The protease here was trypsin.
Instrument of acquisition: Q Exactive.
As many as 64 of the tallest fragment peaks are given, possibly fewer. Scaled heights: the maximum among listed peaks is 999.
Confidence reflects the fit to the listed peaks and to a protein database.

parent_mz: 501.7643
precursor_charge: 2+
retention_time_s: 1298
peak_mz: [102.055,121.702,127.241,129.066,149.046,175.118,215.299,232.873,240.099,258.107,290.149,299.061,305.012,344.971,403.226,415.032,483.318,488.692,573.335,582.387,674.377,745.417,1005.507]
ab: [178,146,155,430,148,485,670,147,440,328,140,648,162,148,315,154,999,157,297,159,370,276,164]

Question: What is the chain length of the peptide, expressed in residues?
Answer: 9 amino acid residues.

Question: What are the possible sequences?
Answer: EQATGLIDR, confident

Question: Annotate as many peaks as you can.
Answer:
- y1, 175.12
- b2-H2O, 240.10
- y6, 674.38
- b2, 258.11
- y3, 403.23
- y5, 573.34
- y7, 745.42
- a1, 102.06
- y2, 290.15

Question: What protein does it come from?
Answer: MSMEG_4193 family putative phosphomutase (pspA_2, A0A045JPR9), residues 33 to 41; the same sequence is also encoded elsewhere (other genes: 1).

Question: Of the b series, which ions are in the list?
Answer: b2.

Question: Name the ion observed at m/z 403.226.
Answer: m/z 403.226 is y3: the last 3 residues (IDR), charge 1+.

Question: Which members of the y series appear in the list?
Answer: y1, y2, y3, y5, y6 and y7.